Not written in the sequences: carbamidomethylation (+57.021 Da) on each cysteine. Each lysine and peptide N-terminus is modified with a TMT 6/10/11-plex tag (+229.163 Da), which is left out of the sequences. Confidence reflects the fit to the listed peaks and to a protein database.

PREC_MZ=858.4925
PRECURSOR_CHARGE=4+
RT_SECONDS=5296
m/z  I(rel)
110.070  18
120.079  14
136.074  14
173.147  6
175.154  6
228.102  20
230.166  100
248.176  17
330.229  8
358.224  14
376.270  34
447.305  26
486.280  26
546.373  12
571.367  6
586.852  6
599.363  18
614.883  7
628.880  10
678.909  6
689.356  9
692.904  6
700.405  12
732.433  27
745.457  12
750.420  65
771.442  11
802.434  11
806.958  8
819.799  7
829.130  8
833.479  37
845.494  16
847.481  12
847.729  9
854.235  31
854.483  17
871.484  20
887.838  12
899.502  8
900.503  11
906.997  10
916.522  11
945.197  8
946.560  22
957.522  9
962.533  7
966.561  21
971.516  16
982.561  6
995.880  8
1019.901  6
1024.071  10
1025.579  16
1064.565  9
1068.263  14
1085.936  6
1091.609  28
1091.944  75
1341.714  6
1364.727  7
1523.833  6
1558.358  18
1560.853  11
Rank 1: QQITAQKQDLEAEVSKLTGEVAK
Conf.: 99%
Chemical formula: C139[13C]16H264N34[15N]4O47
Share of listed intensity explained: 61%
Cleavages seen: 20 of 22
From protein: Protein diaphanous homolog 1 (Diaph1, O08808)
Observed mass: 3429.941 Da
Order not fixed by the main ion series: V14-S15, G19-E20
Ions assigned: whole tag (230.17), a1 (330.23), b1 (358.22), y1 (376.27), y2 (447.31), b2 (486.28), y3 (546.37), a3 (571.37), b3 (599.36), b7^2 (628.88), b8^2 (692.90), b4 (700.41), y5 (732.43), y10^2 (745.46), b9^2 (750.42), b5 (771.44), b10^2 (806.96), b16^3 (829.13), y6 (833.48), y12^2 (845.49), p-NH3^4 (854.24), p-NH3^4 iso1 (854.48), b11^2 (871.48), b6 (899.50), b18^3 (900.50), b12^2 (907.00), y7 (946.56), b20^3 (962.53), y14^2 (966.56), b13^2 (971.52), y21^3 (982.56), y15^2 (1024.07), b15^2 (1064.57)

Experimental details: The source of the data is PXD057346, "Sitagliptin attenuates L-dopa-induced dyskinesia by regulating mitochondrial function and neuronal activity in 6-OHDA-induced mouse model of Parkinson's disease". Species of origin: Mus musculus. Experimental condition: run type: fraction series; material: striatum; mixed conditions: vehicle + L-dopa and sitagliptin + L-dopa; fraction: fraction 07. The peptides come from proteins digested with trypsin. For these measurements the instrument was Orbitrap Exploris 240 and fragmentation was done by HCD.